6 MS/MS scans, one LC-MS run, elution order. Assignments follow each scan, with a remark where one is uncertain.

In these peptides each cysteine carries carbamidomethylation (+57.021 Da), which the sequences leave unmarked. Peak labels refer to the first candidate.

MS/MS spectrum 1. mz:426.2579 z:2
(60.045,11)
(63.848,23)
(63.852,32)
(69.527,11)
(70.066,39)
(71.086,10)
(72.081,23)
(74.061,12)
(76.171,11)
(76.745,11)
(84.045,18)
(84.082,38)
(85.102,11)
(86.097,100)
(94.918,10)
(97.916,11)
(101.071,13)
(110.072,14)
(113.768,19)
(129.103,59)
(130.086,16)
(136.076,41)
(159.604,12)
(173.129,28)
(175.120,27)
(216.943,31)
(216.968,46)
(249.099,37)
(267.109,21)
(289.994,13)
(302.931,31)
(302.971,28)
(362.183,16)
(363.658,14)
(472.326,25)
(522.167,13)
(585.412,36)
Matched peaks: 175.120 -> y1, 472.326 -> y4, 585.412 -> y5, 267.109 -> b2, 249.099 -> b2-H2O, 362.183 -> b3-H2O, 84.045 -> imm. E-H2O, 86.097 -> imm. L/I, 110.072 -> imm. H
ID: EHLLLAR [tentative, 55%]; alternatively something unlisted [tentative, 45%]

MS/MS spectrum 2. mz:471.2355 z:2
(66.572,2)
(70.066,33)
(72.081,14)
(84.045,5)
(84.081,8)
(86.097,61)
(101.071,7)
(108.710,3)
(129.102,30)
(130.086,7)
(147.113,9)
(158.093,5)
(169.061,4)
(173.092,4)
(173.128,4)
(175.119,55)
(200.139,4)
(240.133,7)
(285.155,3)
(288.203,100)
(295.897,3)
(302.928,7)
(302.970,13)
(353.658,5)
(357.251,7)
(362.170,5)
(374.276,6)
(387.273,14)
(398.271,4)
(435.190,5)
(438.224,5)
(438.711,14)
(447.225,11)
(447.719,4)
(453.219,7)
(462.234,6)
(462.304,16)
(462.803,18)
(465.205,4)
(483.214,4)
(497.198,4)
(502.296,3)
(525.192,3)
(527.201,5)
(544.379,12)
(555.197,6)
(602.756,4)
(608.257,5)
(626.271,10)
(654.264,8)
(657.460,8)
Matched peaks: no ion series assigned
ID: not identified

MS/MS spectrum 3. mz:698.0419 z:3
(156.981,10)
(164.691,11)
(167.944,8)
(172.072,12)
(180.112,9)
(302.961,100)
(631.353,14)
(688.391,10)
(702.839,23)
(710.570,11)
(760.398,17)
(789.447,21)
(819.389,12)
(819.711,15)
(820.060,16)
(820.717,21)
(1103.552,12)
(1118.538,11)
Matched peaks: no ion series assigned
ID: unknown

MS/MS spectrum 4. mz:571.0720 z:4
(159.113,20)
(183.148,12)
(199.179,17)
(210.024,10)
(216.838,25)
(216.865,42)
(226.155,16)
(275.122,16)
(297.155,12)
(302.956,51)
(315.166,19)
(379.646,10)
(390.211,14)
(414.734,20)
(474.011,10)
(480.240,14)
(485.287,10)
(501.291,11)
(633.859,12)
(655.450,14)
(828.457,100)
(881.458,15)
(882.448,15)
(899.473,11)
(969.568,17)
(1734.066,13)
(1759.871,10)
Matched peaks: 655.450 -> y6, 969.568 -> y9, 485.287 -> y9++, 501.291 -> b4, 899.473 -> b8, 633.859 -> y12-NH3++, 881.458 -> b8-H2O, 199.179 -> a2, 297.155 -> internal-SVQ-H2O, 315.166 -> internal-SVQ
ID: LIHHPDVSVQSVADQPKVAIK [tentative, 60%]; alternatively something unlisted [tentative, 40%]

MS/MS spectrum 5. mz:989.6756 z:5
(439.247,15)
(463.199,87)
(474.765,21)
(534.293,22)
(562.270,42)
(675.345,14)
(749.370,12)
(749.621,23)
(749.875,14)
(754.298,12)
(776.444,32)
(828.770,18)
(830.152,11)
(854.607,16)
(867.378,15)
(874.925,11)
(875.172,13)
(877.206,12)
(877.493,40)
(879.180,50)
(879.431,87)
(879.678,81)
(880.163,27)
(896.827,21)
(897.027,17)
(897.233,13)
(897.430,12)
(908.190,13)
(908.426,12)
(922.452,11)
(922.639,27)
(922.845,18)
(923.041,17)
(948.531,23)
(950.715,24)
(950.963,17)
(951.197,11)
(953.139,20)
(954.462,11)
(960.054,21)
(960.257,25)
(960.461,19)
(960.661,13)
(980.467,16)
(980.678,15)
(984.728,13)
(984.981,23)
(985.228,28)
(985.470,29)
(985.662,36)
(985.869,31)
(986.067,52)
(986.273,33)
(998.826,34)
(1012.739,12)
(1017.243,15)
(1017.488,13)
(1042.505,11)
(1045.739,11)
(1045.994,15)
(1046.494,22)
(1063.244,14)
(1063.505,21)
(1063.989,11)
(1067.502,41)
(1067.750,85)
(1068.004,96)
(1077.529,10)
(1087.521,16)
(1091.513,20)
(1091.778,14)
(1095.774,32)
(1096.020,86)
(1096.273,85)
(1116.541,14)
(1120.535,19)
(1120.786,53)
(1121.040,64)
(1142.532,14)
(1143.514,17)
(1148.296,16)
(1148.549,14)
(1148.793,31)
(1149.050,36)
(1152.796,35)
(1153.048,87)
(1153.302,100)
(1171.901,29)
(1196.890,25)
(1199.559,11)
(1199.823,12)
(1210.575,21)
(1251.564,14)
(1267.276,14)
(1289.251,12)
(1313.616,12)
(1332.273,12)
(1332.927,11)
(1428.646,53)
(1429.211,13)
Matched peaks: no ion series assigned
ID: unassigned

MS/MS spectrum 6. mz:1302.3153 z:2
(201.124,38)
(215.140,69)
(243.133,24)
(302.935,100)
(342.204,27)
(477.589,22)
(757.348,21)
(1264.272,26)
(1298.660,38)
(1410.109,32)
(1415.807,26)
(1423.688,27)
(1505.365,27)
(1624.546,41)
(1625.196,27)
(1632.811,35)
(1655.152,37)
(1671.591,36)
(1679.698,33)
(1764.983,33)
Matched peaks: no ion series assigned
ID: no confident match

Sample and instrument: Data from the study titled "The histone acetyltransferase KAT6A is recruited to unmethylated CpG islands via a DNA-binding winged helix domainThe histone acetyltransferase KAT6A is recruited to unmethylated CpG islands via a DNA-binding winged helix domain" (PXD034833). Sample from Homo sapiens. Affinity purification–mass spectrometry to identify interaction partners of the histone acetyltransferase KAT6A. FLAG-HA-tagged wild-type KAT6A, a winged helix WH1 KQ-AA DNA-binding mutant and a FLAG-HA-GFP control were stably expressed in HEK293 cells and immunoprecipitated, in biological triplicates. The digesting enzyme was trypsin. Mass spectrometer: Q Exactive HF. Fragmentation method: HCD.